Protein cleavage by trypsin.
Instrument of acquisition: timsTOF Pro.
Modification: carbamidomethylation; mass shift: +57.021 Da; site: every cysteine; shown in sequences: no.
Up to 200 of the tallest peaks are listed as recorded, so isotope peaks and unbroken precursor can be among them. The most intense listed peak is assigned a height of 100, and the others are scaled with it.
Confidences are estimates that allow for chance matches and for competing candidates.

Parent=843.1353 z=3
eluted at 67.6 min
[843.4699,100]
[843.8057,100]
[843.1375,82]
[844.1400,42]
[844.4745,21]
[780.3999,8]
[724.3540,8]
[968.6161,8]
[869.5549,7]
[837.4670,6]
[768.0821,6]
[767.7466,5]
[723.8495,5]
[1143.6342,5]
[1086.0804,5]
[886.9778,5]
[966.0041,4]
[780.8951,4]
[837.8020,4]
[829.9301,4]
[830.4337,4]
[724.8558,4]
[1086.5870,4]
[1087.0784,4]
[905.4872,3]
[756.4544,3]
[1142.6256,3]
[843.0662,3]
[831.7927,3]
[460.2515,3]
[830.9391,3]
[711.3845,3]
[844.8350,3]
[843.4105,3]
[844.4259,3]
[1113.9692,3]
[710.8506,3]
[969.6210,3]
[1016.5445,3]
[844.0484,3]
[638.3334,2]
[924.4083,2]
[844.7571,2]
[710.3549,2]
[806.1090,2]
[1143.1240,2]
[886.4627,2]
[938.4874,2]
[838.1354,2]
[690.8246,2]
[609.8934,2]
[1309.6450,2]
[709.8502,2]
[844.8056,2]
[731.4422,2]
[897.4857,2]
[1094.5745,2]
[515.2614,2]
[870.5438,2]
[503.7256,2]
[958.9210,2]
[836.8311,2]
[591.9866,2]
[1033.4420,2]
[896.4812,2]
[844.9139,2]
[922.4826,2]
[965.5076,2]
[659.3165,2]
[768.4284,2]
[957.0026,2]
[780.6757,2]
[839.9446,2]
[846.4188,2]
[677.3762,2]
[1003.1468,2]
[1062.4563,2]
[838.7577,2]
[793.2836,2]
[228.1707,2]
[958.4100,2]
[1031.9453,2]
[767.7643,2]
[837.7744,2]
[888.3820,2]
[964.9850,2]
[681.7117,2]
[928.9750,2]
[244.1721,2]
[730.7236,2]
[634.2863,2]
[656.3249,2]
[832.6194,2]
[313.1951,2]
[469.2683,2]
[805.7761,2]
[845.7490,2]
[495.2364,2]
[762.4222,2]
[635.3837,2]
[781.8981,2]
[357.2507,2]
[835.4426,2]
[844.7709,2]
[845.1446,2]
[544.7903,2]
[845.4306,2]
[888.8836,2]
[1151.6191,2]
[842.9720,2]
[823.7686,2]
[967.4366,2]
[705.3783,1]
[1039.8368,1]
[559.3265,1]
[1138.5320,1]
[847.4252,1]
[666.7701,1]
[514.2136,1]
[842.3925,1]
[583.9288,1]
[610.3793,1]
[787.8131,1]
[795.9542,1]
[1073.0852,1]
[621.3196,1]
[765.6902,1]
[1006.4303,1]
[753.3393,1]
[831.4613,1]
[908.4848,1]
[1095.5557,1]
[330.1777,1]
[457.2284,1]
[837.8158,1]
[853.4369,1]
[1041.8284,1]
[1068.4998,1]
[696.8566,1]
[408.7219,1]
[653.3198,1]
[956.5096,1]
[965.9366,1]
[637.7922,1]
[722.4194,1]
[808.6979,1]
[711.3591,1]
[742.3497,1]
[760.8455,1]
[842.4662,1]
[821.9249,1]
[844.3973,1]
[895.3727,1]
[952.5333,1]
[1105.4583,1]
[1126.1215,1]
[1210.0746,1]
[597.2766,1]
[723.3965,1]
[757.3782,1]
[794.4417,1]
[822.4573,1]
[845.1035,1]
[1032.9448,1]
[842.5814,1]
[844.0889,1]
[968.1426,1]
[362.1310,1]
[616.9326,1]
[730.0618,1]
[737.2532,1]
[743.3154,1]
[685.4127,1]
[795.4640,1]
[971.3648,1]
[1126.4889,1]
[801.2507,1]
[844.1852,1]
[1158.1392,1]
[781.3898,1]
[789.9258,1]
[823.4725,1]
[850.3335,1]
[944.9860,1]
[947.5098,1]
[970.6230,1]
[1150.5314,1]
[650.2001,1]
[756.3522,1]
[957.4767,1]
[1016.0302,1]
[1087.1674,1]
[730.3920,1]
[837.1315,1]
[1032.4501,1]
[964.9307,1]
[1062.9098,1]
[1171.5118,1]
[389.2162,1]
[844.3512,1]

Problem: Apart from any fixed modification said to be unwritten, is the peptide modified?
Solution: Nope.

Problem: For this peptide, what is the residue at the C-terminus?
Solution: The residue is lysine (K).

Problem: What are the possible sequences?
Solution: LILGTHTSDEQNHLVIASIQLPK
Match confidence: high, 99%
Close rivals: none close

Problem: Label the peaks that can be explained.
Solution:
843.4699: precursor^3+ iso1
843.8057: precursor^3+ iso2
843.1375: precursor^3+
844.1400: precursor^3+ iso3
780.3999: b(14)^2+
724.3540: b(13)^2+ iso1
968.6161: y(9)
869.5549: y(8)
837.4670: precursor-17^3+
768.0821: y(21)^3+ iso1
767.7466: y(21)^3+
723.8495: b(13)^2+
1143.6342: b(21)^2+ iso2
1086.0804: b(20)^2+
966.0041: b(18)^2+ iso1
780.8951: b(14)^2+ iso1
837.8020: precursor-17^3+ iso1
829.9301: b(15)^2+
830.4337: b(15)^2+ iso1
724.8558: b(13)^2+ iso2
1086.5870: b(20)^2+ iso1
756.4544: y(7)
1142.6256: b(21)^2+
830.9391: b(15)^2+ iso2
969.6210: y(9) iso1
1143.1240: b(21)^2+ iso1
886.4627: b(16)^2+
938.4874: b(9)
838.1354: precursor-17^3+ iso2
609.8934: y(11)^2+
1309.6450: b(12)
1094.5745: y(20)^2+
896.4812: y(16)^2+
965.5076: b(18)^2+
957.0026: b(18)-17^2+
635.3837: b(6)
781.8981: b(14)^2+ iso3
357.2507: y(3)
956.5096: b(18)-18^2+
722.4194: y(13)-17^2+
685.4127: y(6)
795.4640: y(14)^2+
781.3898: b(14)^2+ iso2
823.4725: b(8)
970.6230: y(9) iso2
837.1315: precursor-18^3+